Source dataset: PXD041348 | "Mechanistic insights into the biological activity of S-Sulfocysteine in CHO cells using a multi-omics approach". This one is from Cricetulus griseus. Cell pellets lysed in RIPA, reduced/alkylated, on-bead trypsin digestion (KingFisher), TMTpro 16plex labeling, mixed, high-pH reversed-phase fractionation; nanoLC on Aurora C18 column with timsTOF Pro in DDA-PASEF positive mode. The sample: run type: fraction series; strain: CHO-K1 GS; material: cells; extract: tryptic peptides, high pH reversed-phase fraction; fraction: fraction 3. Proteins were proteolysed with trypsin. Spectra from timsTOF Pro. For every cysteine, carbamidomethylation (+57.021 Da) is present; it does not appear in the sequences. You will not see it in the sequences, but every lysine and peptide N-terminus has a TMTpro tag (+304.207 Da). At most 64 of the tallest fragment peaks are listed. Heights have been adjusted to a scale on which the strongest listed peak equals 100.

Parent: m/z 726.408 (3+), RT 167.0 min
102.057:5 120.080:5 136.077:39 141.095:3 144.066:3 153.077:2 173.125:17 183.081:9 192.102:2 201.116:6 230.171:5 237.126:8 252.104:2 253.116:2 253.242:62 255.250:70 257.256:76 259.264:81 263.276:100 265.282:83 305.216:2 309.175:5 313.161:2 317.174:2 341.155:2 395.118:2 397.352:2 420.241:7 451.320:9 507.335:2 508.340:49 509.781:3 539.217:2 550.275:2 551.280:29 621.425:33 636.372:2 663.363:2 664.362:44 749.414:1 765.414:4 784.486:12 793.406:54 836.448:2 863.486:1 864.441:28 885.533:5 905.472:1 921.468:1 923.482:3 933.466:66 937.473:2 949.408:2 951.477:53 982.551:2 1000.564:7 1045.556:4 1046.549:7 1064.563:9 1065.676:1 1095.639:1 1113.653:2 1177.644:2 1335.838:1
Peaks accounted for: y1 +K (451.320), y2 +G (508.340), y3 +L (621.425), y4 +Y (784.486), y5 +T (885.533), y6 +D (1000.564), y7 +L (1113.653), b1 +D (420.241), b2 +M (551.280), b3 +L (664.362), b4 +E (793.406), b5 +A (864.441), b6 +S (951.477), b7 +I (1064.563), b8 +L (1177.644), y6-H2O (982.551), y7-H2O (1095.639), b6-H2O (933.466), b7-H2O (1046.549), a3 (636.372), a4 (765.414), a5 (836.448), a6 (923.482), imm Y (136.077), intact tag (305.216)
What it could be:
  DMLEASILDTYLGK, 99%
Molecular formula: C85[13C]14H163N17[15N]4O30S; Calculated monoisotopic mass: 2176.1947 Da; Stretches of unproven order: none